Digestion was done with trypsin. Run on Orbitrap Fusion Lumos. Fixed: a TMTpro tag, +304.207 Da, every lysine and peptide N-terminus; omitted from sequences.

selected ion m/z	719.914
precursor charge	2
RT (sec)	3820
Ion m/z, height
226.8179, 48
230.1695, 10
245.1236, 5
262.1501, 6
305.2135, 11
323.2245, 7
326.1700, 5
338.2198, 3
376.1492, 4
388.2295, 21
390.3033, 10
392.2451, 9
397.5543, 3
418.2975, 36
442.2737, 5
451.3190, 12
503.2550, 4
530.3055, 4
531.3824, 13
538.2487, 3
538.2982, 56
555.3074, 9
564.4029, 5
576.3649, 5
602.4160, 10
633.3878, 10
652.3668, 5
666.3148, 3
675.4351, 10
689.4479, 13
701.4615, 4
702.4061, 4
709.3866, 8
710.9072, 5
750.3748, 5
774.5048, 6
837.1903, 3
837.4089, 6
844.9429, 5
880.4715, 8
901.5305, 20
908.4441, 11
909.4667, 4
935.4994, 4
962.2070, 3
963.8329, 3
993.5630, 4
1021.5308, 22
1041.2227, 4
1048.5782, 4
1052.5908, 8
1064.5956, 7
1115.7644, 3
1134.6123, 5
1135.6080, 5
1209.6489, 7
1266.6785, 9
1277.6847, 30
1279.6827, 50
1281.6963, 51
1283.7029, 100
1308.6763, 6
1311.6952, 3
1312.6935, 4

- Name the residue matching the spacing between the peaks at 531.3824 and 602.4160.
  They sit 71.0336 apart, and that matches alanine (A) (residue mass 71.0371).

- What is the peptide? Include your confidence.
  IIASPDYISR, 99%

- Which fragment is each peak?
  245.1236 = y2-17, 262.1501 = y2, 305.2135 = cleaved tag, 376.1492 = internal-PDY, 390.3033 = a1, 418.2975 = b1, 531.3824 = b2, 538.2982 = y4, 602.4160 = b3, 689.4479 = b4, 710.9072 = precursor-18(2+), 750.3748 = y6, 837.4089 = y7, 901.5305 = b6, 908.4441 = y8, 1021.5308 = y9, 1064.5956 = b7